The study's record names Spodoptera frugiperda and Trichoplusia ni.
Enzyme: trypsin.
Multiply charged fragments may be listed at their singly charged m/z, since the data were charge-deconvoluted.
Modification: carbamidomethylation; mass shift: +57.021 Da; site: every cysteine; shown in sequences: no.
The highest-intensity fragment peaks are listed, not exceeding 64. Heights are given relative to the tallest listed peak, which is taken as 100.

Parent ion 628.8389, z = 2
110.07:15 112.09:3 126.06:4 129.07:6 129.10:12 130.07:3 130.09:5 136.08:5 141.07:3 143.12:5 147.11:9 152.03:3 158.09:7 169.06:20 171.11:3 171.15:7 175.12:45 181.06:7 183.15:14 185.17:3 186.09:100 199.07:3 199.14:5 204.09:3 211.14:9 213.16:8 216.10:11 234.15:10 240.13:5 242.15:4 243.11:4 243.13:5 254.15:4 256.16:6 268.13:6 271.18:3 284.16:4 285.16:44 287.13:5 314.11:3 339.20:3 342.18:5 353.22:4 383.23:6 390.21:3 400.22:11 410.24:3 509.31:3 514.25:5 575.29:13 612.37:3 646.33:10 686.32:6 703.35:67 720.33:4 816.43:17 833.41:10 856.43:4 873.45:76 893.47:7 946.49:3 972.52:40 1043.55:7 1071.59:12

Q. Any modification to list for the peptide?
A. The answer is no.

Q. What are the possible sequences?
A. GQVVGIGAGQQSR - firm, 99%

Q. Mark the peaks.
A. 186.09 b2, 873.45 y9, 703.35 y7, 175.12 y1, 285.16 b3, 972.52 y10, 169.06 b2-NH3, 816.43 y8, 575.29 y5, 1071.59 y11, 216.10 internal QS, 646.33 y6, 171.15 internal VV-CO, 158.09 a2, 256.16 internal VVG, 686.32 y7-NH3, 129.07 internal GA, 268.13 b3-NH3, 199.14 internal VV, 143.12 internal GI-CO, 856.43 y9-NH3, 242.15 internal IGA, 171.11 internal GI, 112.09 imm(R-NH3), 390.21 y3

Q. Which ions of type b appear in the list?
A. b2 and b3.